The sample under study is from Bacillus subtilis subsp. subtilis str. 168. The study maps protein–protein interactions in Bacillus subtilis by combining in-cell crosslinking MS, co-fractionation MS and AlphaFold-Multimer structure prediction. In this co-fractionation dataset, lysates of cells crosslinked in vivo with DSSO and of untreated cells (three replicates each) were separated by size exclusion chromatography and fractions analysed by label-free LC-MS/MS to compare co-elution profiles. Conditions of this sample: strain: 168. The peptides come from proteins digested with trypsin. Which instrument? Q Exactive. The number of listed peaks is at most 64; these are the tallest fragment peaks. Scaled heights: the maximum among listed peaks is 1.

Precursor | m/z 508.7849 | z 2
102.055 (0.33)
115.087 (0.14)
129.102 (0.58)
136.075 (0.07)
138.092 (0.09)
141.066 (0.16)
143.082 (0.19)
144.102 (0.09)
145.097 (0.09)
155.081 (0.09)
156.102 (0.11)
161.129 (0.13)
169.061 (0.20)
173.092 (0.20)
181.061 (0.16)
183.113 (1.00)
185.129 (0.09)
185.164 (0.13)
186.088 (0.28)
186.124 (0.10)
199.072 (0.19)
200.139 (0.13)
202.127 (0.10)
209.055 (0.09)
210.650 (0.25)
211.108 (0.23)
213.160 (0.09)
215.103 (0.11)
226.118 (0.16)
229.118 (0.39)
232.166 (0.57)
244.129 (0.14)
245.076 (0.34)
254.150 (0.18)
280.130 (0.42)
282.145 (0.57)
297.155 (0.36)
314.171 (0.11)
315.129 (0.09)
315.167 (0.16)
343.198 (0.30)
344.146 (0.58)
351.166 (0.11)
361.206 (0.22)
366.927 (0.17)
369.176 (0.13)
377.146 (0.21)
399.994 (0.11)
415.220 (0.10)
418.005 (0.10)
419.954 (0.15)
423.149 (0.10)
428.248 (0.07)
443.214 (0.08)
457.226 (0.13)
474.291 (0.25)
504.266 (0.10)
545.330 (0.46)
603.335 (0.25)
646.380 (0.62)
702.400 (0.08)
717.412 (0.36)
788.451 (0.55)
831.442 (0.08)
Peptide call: no confident match
Measured neutral mass: 1015.555 Da